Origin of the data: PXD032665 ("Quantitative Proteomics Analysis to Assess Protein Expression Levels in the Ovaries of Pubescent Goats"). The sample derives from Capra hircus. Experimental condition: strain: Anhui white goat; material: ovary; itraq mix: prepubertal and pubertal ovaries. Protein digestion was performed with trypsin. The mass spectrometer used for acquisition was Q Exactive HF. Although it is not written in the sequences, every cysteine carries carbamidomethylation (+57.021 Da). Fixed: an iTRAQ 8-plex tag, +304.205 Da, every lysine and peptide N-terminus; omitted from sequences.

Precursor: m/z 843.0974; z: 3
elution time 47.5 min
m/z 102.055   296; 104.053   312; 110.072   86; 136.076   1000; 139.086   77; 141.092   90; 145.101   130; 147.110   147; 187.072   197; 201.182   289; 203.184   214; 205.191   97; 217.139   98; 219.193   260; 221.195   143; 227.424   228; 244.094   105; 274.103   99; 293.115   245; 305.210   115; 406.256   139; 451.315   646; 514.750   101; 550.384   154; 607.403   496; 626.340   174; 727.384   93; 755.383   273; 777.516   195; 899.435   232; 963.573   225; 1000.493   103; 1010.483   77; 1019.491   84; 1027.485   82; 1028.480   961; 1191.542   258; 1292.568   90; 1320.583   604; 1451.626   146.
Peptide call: TGYESGEYEMLGEGLGVK
Chance of being right: 0.99
Modified residues: only the fixed ones
Chemical formula: C97[13C]14H175N25[15N]2O37S
Explained intensity: 72%
Bond coverage: 13 of 17
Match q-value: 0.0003
Protein match: Dynactin subunit 2 (DCTN2, A0A8C2S4S2)
Organism: Capra hircus
Fragment ions:
m/z 102.055   296 <imm(E)>; 104.053   312 <imm(M)>; 110.072   86 <?>; 136.076   1000 <imm(Y)>; 139.086   77 <?>; 141.092   90 <?>; 145.101   130 <?>; 147.110   147 <?>; 187.072   197 <int GE>; 201.182   289 <?>; 203.184   214 <?>; 205.191   97 <?>; 217.139   98 <?>; 219.193   260 <?>; 221.195   143 <?>; 227.424   228 <?>; 244.094   105 <int GEG>; 274.103   99 <int ESG>; 293.115   245 <?>; 305.210   115 <intact tag>; 406.256   139 <b(1)>; 451.315   646 <y(1)>; 514.750   101 <?>; 550.384   154 <y(2)>; 607.403   496 <y(3)>; 626.340   174 <b(3)>; 727.384   93 <a(4)>; 755.383   273 <b(4)>; 777.516   195 <y(5)>; 899.435   232 <b(6)>; 963.573   225 <y(7)>; 1000.493   103 <?>; 1010.483   77 <?>; 1019.491   84 <?>; 1027.485   82 <?>; 1028.480   961 <b(7)>; 1191.542   258 <b(8)>; 1292.568   90 <?>; 1320.583   604 <b(9)>; 1451.626   146 <b(10)>.